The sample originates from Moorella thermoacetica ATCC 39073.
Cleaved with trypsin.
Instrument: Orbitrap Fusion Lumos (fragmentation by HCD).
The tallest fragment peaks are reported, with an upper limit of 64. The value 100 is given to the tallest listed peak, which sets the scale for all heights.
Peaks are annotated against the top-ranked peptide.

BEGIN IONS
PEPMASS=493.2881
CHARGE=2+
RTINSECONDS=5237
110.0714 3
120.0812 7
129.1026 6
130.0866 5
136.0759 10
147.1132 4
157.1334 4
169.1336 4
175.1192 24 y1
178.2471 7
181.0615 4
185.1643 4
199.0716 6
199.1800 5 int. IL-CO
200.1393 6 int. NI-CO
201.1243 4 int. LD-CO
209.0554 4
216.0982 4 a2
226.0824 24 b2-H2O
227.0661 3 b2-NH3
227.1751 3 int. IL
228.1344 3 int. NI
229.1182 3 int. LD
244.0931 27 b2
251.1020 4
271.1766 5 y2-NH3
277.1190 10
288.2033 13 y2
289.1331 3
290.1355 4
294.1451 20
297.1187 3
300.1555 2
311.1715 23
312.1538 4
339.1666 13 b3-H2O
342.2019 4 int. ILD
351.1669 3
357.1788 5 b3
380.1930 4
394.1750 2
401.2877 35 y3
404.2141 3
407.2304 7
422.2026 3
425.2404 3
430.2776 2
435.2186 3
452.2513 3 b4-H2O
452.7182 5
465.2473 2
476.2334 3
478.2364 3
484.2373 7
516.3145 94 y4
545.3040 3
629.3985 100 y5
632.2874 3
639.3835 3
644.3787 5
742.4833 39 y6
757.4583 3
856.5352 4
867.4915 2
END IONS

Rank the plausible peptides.
ENILDIIR (secure)

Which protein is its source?
UBA/THIF-type NAD/FAD binding fold protein (Moth_1970, Q2RH21), residues 112 to 119; it is shared, with other genes numbering 1.

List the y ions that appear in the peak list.
y1, y2, y3, y4, y5 and y6.

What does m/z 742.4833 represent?
The peak at m/z 742.4833 comes from y6, that is, the last 6 residues (ILDIIR), charge 1+.